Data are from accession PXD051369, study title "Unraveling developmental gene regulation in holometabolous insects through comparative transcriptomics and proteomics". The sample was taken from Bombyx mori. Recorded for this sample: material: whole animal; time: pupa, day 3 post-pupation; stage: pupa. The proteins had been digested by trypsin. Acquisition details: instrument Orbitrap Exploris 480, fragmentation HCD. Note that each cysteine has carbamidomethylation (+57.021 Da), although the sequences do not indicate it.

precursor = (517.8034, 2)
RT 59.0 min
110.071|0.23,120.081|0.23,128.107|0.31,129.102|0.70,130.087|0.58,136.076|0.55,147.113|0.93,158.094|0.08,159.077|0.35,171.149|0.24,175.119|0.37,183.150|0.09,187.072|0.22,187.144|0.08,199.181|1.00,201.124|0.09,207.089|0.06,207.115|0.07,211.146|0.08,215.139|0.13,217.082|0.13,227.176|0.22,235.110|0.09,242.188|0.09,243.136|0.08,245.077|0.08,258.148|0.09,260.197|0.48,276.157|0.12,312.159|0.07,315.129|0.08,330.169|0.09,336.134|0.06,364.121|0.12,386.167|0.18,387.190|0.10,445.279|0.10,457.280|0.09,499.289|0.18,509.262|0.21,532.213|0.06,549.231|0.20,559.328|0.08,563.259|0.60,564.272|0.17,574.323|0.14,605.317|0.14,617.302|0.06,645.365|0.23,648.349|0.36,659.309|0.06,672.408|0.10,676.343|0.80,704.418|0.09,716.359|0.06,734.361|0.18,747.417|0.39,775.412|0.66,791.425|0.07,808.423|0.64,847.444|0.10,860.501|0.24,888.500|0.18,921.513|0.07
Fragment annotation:
ion	m/z
y1 +K	147.113
y2 +L	260.197
b4	563.259
b5 +I	676.343
b6 +V	775.412
b7 +L	888.500
y1-H2O	129.102
y1-NH3	130.087
y2-H2O	242.188
a5	648.349
a6	747.417
a7	860.501
Imm-Y	136.076
Plausible peptides:
- [Acetyl]-RYSNIVLK | 65%
Precursor neutral mass: 1033.592 Da